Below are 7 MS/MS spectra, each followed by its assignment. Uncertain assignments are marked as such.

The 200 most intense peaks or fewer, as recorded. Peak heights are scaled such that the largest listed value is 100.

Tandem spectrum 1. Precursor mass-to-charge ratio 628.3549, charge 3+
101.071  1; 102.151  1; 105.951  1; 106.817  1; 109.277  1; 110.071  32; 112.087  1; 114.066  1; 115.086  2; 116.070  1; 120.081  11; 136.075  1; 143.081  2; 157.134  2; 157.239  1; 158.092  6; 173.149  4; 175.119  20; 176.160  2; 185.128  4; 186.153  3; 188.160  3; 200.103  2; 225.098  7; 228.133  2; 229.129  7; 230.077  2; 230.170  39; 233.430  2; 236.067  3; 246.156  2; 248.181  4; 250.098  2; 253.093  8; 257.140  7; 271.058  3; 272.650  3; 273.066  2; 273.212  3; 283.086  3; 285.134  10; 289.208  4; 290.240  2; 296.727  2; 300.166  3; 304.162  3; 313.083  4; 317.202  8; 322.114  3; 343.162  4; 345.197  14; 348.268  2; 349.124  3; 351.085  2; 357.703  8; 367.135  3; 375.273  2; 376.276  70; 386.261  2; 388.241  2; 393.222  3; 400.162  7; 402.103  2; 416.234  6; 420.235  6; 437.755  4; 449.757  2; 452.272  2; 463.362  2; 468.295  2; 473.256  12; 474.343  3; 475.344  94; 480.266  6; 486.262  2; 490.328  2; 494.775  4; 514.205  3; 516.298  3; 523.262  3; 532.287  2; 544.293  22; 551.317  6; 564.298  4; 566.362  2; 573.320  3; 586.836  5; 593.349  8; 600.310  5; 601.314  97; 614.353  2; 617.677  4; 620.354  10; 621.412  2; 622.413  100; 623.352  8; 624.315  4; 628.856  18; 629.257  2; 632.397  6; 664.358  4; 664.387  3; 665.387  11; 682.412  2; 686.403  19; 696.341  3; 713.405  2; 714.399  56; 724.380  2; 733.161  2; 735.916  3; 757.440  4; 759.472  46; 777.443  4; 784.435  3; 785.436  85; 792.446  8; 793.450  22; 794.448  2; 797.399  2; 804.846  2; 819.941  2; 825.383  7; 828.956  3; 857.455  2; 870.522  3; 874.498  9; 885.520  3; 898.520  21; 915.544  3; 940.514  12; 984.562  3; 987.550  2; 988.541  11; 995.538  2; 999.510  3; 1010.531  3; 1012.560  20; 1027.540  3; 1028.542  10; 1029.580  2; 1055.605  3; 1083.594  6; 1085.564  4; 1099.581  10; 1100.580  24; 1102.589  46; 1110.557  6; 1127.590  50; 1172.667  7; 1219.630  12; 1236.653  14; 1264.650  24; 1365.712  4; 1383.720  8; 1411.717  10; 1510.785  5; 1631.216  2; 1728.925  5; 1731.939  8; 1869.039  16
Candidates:
1) [TMT6plex]-GLGEGRGAGLQISGAGPR isolated at M+1 (prob. 0.30)
2) something unlisted (prob. 0.70)
Peak annotations:
y8	785.436
y6	544.293
y9	898.520
y1	175.119
y13++	620.354
y5++	229.129
y12	1083.594
b7-NH3++	420.235
y1-NH3	158.092
b15++	777.443
y8++	393.222
b9	984.562
y6++	272.650
b13++	713.405
y9++	449.757
Imm-Q	101.071
Imm-R-NH3	112.087

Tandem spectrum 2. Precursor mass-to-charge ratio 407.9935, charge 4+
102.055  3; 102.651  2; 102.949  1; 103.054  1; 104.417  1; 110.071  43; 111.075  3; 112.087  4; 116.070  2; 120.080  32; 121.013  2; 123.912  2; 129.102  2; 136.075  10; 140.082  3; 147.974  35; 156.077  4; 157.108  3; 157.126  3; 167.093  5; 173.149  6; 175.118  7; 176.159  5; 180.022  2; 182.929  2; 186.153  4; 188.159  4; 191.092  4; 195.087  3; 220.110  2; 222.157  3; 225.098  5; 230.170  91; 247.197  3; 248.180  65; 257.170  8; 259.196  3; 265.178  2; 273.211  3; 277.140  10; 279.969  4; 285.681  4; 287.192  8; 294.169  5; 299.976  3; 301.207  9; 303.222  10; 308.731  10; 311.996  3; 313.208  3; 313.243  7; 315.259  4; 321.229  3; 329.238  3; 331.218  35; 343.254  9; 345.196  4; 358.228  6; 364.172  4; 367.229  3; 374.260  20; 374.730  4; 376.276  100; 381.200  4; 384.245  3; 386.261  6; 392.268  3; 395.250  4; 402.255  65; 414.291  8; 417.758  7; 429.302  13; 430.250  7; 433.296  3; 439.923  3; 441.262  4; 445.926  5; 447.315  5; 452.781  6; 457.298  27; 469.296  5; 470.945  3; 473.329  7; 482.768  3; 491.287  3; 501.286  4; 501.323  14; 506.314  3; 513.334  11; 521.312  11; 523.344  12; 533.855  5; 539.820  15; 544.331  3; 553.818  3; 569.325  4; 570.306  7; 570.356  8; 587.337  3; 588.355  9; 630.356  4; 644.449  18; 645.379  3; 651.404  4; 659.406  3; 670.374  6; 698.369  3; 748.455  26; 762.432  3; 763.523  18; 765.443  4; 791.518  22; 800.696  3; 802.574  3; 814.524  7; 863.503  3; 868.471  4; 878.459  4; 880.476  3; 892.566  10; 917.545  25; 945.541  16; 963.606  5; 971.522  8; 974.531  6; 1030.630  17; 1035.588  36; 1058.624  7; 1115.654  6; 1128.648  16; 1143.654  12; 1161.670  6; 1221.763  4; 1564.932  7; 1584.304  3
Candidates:
1) [TMT6plex]-TAVSHRPGAFK[TMT6plex] (prob. 0.90)
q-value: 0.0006
Peak annotations:
y1	376.276
intact tag	230.170
b2	402.255
Imm-H	110.071
b8	1035.588
b1	331.218
Imm-F	120.080
y5	748.455
a2	374.260
y8	1128.648
b3	501.323
y2	523.344
y7++	521.312
a1	303.222
b4	588.355
a3	473.329
y6++	452.781
b6++	441.262
internal-SHR	381.200
y4	651.404
y5++	374.730
Imm-R-NH3	112.087
b9++	553.818
b6-H2O	863.503
y2-NH3	506.314
b2-H2O	384.245
Imm-H iso1	111.075

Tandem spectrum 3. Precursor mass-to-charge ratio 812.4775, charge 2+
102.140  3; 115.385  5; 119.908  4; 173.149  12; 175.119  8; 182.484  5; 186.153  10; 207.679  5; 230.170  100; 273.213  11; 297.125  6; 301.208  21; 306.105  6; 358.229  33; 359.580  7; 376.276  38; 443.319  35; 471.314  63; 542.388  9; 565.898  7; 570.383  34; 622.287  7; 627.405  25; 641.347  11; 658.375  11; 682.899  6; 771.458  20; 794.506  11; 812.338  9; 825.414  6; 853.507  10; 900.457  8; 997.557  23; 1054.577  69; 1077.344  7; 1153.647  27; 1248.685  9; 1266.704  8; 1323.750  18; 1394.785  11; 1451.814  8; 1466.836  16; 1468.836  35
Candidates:
1) [TMT6plex]-AGLVGPELH[Oxidation]EK[TMT6plex] (prob. 0.75)
2) something unlisted (prob. 0.25)
Peak annotations:
intact tag	230.170
y7	1054.577
b3	471.314
y1	376.276
a3	443.319
b4	570.383
b2	358.229
y8	1153.647
b5	627.405
y6	997.557
b1	301.208
y4	771.458
y10	1323.750
a1	273.213
y3-NH3	641.347
y3	658.375
b7	853.507
a4	542.388
b10	1248.685
internal-PELH[Oxidation]E	622.287

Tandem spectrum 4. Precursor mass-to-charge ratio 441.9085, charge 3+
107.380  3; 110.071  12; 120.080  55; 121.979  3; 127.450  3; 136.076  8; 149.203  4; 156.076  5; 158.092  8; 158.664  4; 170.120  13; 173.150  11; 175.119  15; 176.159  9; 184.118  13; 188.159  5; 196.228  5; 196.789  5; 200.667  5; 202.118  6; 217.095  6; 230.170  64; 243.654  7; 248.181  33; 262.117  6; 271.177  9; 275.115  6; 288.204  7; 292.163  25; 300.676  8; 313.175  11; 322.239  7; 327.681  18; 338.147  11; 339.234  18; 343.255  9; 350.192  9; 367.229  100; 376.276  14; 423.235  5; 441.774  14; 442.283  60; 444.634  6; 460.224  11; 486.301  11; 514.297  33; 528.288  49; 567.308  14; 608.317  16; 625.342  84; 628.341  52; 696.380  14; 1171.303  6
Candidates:
1) [TMT6plex]-HFNAPSH[Oxidation]IR (prob. 0.70)
2) [TMT6plex]-HFNAP[Oxidation]SHIR (prob. 0.05)
3) something unlisted (prob. 0.25)
The fragments leave the site open.
Peak annotations for the first candidate:
b1	367.229
y5	625.342
intact tag	230.170
Imm-F	120.080
b3	628.341
y4	528.288
b2	514.297
a1	339.234
y5-NH3	608.317
y1	175.119
y6	696.380
b1++	184.118
Imm-H	110.071
y5++	313.175
internal-PSH[Oxidation]	338.147
a2	486.301
b4++	350.192
y2-NH3	271.177
y1-NH3	158.092
y2	288.204
internal-FN	262.117

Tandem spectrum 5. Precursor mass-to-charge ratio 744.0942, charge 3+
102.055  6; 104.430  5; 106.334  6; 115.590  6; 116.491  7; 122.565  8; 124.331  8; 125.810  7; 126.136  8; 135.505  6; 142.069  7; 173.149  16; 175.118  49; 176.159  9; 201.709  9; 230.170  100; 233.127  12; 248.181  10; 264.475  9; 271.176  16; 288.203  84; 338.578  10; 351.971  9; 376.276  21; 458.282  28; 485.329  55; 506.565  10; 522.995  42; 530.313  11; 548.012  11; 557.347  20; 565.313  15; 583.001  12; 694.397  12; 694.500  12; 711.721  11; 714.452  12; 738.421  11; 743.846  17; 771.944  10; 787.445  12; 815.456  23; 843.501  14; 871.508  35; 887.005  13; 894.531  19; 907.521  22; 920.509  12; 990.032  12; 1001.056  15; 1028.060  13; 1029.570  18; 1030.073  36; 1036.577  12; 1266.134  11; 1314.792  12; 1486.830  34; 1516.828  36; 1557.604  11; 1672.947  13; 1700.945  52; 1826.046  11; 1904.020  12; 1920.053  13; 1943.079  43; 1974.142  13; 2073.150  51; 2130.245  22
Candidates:
1) [TMT6plex]-K[Succinyl]VTEENK[TMT6plex]ELAIELR (prob. 0.90)
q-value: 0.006
Peak annotations:
intact tag	230.170
y2	288.203
b10	1700.945
y1	175.118
b12	1943.079
b8	1516.828
b1	458.282
b9++	815.456
b11++	907.521
b2	557.347
y2-NH3	271.176
y7	843.501
y13++	887.005
a10	1672.947
y6	714.452
b4	787.445
y9	1314.792
b7++	694.397
parent-NH3+++	738.421
tag reporter	126.136
Imm-E	102.055

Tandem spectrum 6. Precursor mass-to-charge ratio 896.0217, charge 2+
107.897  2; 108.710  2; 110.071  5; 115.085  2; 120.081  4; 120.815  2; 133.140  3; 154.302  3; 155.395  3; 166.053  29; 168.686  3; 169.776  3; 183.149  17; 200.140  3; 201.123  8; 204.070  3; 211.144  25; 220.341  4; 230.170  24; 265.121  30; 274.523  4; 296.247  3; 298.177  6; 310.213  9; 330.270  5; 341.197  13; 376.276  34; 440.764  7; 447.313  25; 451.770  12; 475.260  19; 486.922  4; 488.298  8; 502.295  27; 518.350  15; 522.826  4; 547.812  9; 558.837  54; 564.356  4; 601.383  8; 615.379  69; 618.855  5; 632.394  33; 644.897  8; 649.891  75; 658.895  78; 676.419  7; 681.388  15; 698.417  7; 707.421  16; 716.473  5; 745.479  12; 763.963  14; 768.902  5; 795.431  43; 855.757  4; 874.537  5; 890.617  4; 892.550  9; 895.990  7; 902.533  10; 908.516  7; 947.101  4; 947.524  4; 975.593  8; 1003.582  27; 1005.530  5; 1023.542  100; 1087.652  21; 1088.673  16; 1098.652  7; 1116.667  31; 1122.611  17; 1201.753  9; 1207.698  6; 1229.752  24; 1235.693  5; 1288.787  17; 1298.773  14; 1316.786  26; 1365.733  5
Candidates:
1) [TMT6plex]-EK[TMT6plex]GETLLSPLVM[Oxidation] (prob. 0.99)
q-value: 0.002
Peak annotations:
b8++	658.895
b8-H2O++	649.891
b7++	615.379
b6++	558.837
b6	1116.667
y2	265.121
y1	166.053
b5	1003.582
b8	1316.786
internal-PL	211.144
b7	1229.752
intact tag	230.170
y4	475.260
internal-PL-CO	183.149
a8	1288.787
b9++	707.421
a6	1088.673
b10++	763.963
b8-H2O	1298.773
b4	902.533
a7	1201.753
internal-PLV	310.213
y2-CH4SO	201.123
a5	975.593
b6-H2O	1098.652
b9-H2O++	698.417
internal-LSP	298.177
b2	716.473
a4	874.537

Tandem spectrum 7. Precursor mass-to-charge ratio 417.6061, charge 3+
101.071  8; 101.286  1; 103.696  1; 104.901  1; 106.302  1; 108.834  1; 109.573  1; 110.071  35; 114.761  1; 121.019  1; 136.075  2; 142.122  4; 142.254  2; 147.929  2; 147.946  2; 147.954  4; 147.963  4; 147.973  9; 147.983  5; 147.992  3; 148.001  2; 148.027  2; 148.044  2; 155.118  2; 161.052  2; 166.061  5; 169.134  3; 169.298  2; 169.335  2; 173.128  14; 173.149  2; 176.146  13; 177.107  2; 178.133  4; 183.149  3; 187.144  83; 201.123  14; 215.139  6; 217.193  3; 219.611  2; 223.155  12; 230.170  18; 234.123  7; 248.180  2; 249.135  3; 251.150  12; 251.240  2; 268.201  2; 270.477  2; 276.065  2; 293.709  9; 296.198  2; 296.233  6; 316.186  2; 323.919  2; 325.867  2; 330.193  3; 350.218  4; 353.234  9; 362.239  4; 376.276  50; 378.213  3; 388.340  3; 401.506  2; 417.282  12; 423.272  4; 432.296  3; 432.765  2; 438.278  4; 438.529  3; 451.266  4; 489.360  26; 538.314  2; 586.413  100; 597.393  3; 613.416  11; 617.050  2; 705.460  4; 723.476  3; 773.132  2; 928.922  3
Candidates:
1) TLTVLHPLK[TMT6plex] (prob. 0.98)
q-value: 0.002
Peak annotations:
y3	586.413
a2	187.144
y1	376.276
Imm-H	110.071
y2	489.360
intact tag	230.170
internal-TV	201.123
internal-TV-CO	173.128
internal-LH	251.150
internal-LH-CO	223.155
y3++	293.709
b2	215.139
internal-VLH	350.218
y4++	362.239
y4-H2O	705.460
internal-TVLH	451.266
y4	723.476
b3	316.186

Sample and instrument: The sample under study is from Canis lupus familiaris. Enzyme: trypsin. MS/MS acquired on Orbitrap Fusion Lumos.